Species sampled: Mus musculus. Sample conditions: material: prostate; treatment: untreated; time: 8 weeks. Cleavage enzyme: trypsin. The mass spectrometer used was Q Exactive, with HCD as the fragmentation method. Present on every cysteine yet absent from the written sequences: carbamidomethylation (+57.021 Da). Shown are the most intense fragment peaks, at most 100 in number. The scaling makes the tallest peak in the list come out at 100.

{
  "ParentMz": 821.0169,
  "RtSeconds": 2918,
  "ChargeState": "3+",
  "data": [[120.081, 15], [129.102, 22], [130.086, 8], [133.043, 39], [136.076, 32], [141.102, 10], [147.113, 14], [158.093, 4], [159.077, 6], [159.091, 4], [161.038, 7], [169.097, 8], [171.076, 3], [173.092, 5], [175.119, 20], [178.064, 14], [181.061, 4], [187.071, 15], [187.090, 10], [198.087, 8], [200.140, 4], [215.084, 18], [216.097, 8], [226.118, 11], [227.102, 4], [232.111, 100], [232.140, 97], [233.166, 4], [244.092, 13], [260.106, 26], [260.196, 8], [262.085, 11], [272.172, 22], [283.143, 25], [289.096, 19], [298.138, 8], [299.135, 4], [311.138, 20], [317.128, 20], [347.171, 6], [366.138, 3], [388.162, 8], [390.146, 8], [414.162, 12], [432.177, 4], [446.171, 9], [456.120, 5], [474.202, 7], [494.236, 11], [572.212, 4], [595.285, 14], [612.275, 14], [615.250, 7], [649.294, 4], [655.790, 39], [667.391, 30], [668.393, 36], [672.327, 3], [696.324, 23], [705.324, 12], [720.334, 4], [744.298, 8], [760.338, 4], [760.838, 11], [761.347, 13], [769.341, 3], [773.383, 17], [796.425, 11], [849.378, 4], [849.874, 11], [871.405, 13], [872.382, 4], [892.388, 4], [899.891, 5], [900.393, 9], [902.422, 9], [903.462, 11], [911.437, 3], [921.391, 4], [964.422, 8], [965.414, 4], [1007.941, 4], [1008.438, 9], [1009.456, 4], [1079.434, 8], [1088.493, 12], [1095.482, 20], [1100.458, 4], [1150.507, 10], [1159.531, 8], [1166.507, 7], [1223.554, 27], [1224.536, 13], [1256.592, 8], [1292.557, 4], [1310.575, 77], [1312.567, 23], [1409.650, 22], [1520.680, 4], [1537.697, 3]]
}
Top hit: unknown